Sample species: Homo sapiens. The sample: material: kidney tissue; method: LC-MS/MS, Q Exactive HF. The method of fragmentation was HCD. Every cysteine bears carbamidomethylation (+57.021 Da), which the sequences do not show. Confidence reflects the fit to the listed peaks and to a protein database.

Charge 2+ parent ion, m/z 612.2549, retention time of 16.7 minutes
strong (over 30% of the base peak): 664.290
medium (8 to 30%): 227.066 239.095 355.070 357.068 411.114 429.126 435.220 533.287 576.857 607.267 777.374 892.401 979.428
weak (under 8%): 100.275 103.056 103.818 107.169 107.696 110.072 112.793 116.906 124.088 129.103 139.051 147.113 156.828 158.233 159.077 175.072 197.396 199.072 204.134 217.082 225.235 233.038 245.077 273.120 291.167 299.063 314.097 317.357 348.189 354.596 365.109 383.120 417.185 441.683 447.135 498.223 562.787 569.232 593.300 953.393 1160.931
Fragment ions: 129.10 [y1-H2O] | 147.11 [y1] | 204.13 [y2] | 217.08 [a2] | 227.07 [b2-H2O] | 245.08 [b2] | 291.17 [y3] | 314.10 [b3-H2O] | 348.19 [y4] | 429.13 [b4-H2O] | 435.22 [y5] | 447.14 [b4] | 607.27 [y7] | 664.29 [y8] | 777.37 [y9] | 892.40 [y10] | 979.43 [y11]
Proposed peptides:
* EDSDLGGDSGSGK [99%]
Chemical formula: C46H74N14O25
Monoisotopic mass: 1222.4950 Da
Cleavages seen: 10 of 12
Protein match: Pleckstrin homology domain-containing family G member 2 (PLEKHG2, Q9H7P9)
Location: 792-804
Protein's organism: Homo sapiens
Precursor neutral mass: 1222.495 Da